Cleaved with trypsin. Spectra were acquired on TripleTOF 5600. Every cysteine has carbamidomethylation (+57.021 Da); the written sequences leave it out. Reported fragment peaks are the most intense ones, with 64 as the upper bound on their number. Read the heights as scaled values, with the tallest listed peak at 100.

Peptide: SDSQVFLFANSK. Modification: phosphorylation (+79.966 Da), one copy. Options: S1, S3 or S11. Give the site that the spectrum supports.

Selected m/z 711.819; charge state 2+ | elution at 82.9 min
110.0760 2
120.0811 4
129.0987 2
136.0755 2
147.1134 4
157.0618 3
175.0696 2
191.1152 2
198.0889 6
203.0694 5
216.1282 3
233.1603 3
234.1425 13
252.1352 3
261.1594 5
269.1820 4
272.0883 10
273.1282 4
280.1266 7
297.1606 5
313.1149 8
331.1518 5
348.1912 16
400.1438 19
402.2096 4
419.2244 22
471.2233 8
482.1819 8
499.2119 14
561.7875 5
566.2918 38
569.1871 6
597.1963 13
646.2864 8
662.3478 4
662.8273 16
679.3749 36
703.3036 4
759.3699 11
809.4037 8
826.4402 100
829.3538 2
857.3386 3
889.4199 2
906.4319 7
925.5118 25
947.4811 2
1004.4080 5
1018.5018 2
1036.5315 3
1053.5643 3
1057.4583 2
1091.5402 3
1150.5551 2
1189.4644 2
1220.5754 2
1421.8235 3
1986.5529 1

S3, not S1, is consistent with b2 at 203.0694 and y10 at 1220.5754. The fragment evidence, y5 at 566.2918, y6 at 679.3749 and y7 at 826.4402, agrees with S3 but not with S11. The peptide is SDS[Phospho]QVFLFANSK, with the modification on S3.

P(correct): 0.98
Annotated peaks: Imm-F 120.0811 | y1 147.1134 | a2 175.0696 | b2 203.0694 | y2 234.1425 | internal FL 261.1594 | b3-H3PO4 272.0883 | y3 348.1912 | b4-H3PO4 400.1438 | y4 419.2244 | b5-H3PO4 499.2119 | y5 566.2918 | b5 597.1963 | b6-H3PO4 646.2864 | y6-NH3 662.3478 | precursor-H3PO4 2+ 662.8273 | y6 679.3749 | precursor-NH3 2+ 703.3036 | b7-H3PO4 759.3699 | y7-NH3 809.4037 | y7 826.4402 | b7 857.3386 | b8-H3PO4 906.4319 | y8 925.5118 | b8 1004.4080 | y9-NH3 1036.5315 | y9 1053.5643 | b9-H2O 1057.4583 | y10 1220.5754